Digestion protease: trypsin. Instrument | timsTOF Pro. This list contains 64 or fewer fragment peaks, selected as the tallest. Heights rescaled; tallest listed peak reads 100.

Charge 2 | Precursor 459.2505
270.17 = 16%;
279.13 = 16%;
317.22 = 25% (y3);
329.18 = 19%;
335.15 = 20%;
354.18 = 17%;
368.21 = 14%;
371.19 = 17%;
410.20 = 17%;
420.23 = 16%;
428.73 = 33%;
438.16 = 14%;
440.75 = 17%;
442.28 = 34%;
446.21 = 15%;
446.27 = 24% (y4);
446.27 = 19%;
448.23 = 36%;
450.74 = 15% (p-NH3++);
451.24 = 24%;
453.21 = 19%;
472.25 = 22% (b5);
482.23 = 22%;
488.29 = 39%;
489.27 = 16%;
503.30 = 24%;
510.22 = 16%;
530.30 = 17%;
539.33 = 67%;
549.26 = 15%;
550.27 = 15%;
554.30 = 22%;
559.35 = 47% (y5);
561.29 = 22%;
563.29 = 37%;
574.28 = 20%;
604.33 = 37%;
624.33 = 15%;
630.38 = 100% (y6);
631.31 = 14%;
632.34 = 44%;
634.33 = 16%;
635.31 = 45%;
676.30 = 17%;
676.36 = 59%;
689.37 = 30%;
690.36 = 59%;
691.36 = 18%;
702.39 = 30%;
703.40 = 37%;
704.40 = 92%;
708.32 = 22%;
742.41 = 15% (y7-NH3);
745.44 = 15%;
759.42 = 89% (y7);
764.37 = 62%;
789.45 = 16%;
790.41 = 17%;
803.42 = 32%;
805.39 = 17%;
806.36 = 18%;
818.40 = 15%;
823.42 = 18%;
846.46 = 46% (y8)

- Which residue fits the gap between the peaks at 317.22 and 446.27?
  The observed gap, 129.05, agrees with the residue mass of glutamate (E), 129.04.

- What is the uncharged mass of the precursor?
  916.486 Da, obtained as 2 × (m/z − 1.00728).

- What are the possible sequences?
  ASEALEGLK (confident, 99%)

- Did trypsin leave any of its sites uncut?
  No site was missed.

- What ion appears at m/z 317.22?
  Peak m/z 317.22 -> y3: the last 3 residues (GLK), charge 1+.

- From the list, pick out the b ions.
  b5.

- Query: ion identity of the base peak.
  m/z 630.38 is assigned as y6, that is, the last 6 residues (ALEGLK), charge 1+.